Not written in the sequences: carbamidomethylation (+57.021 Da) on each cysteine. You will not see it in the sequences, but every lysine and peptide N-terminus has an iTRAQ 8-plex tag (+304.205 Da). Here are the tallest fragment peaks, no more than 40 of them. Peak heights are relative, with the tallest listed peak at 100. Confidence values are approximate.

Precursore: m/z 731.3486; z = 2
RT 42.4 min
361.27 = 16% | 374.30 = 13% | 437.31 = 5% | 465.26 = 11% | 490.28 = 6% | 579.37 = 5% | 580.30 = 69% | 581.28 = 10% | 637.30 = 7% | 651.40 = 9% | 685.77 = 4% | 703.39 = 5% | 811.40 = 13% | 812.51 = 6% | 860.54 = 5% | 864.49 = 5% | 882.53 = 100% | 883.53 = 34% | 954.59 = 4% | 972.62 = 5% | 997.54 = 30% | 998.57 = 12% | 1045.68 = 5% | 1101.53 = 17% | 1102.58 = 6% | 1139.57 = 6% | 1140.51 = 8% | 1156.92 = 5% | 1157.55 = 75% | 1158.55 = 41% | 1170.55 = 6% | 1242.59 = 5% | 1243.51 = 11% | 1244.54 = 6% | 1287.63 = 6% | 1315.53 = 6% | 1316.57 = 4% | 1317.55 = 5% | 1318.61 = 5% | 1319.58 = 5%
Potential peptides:
#1 CDASSFESVR	firm, 99%
Modifications: only the fixed ones
Formula: C53[13C]7H96N17[15N]O22S
Intensity explained: 63%
Bonds covered: 7 of 9
Marked peaks:
361.27 = 16% "y3" | 374.30 = 13% "?" | 437.31 = 5% "a1" | 465.26 = 11% "b1" | 490.28 = 6% "y4" | 579.37 = 5% "?" | 580.30 = 69% "b2" | 581.28 = 10% "b2 M+1" | 637.30 = 7% "y5" | 651.40 = 9% "b3" | 685.77 = 4% "?" | 703.39 = 5% "?" | 811.40 = 13% "y7" | 812.51 = 6% "y7 M+1" | 860.54 = 5% "?" | 864.49 = 5% "y8-H2O" | 882.53 = 100% "y8" | 883.53 = 34% "y8 M+1" | 954.59 = 4% "b6-H2O" | 972.62 = 5% "b6" | 997.54 = 30% "y9" | 998.57 = 12% "y9 M+1" | 1045.68 = 5% "?" | 1101.53 = 17% "b7" | 1102.58 = 6% "b7 M+1" | 1139.57 = 6% "?" | 1140.51 = 8% "?" | 1156.92 = 5% "?" | 1157.55 = 75% "?" | 1158.55 = 41% "?" | 1170.55 = 6% "b8-H2O" | 1242.59 = 5% "?" | 1243.51 = 11% "?" | 1244.54 = 6% "?" | 1287.63 = 6% "b9" | 1315.53 = 6% "?" | 1316.57 = 4% "?" | 1317.55 = 5% "?" | 1318.61 = 5% "?" | 1319.58 = 5% "?"

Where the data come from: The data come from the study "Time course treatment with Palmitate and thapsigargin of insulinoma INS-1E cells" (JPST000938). This one is from Rattus rattus. Sample conditions: material: INS-1E insulinoma cells; strain: INS-1E. Cleaved with trypsin. Fragmentation by CID; spectra measured on LTQ Orbitrap Velos. Fragments were measured at unit resolution, so match them within 0.5 m/z.